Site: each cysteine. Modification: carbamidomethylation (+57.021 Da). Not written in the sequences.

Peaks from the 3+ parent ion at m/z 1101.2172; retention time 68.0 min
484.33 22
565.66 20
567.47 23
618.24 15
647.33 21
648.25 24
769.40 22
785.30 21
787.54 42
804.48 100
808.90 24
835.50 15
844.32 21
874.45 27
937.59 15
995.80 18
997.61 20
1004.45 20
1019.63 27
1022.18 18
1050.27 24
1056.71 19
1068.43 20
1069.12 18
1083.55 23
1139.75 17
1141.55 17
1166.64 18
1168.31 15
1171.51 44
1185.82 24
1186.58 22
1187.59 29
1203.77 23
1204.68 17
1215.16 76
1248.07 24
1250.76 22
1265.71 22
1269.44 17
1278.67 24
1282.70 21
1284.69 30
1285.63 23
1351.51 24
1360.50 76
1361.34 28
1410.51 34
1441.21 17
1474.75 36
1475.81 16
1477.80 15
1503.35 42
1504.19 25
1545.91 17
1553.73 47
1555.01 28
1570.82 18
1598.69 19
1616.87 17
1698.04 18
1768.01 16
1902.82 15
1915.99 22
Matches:
1. VPTGEVYQSIEGVAGELGCHLVSDGGVRPYR - 90%
PTMs: only the fixed ones; Monoisotopic mass: 3300.6197 Da; Error: +3.0 ppm; From protein: NADH-quinone oxidoreductase subunit D (nuoD, A0A9X5LUU8); Location: 364-394; Organism: Cutibacterium granulosum; Measured neutral mass: 3300.630 Da
Assigned peaks: b5 (484.33), y7 (804.48), b16++ (808.90), b8 (874.45), y20++ (1050.27), y30+++ (1068.43), b22-H2O++ (1139.75), y22++ (1171.51), b11 (1203.77), b11 isotope (1204.68), y25++ (1360.50), y29++ (1553.73), b16 (1616.87)

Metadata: Sample organism: Cutibacterium granulosum DSM 20700. Digestion: trypsin. Note that the data were acquired on Orbitrap Fusion Lumos with CID fragmentation. Fragment m/z values are accurate only to about 0.5.